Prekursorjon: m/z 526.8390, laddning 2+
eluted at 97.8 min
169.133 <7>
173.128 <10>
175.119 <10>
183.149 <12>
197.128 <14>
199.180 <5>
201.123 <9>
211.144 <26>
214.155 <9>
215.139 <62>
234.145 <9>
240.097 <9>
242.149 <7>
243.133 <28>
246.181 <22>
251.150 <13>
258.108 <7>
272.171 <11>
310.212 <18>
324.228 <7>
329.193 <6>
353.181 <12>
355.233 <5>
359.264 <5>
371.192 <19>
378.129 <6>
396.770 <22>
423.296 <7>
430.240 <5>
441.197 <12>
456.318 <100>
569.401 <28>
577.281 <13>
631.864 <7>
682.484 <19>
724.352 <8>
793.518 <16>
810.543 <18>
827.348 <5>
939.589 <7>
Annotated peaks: y2 +VK at 246.181, y3 +L at 359.264, y4 +P at 456.318, y5 +L at 569.401, y6 +I at 682.484, y7 +Q at 810.543, y8 +E at 939.589, b2 +LE at 243.133, b3 +Q at 371.192, y7-17 at 793.518, b3-18 at 353.181, a2 at 215.139, int. LP-28 at 183.149, int. LP at 211.144, int. QI-28 at 214.155, int. EQ-18 at 240.097, int. QI at 242.149, int. EQ at 258.108, int. PLV at 310.212, int. ILP at 324.228, int. QIL at 355.233, int. LPLV at 423.296
Peptide: LEQILPLVK
Estimated confidence: high, 99%
Modifications: none; Molecular formula: C50H89N11O13; Matched intensity: 72%; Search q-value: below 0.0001; From protein: Pterin-binding enzyme domain protein (SPO1863, Q5LSA5); Species: Ruegeria pomeroyi

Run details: Species in the dataset: Alteromonas macleodii and Ruegeria pomeroyi DSS-3. Protease for the digest: trypsin. The experiment used Orbitrap Fusion as its mass spectrometer.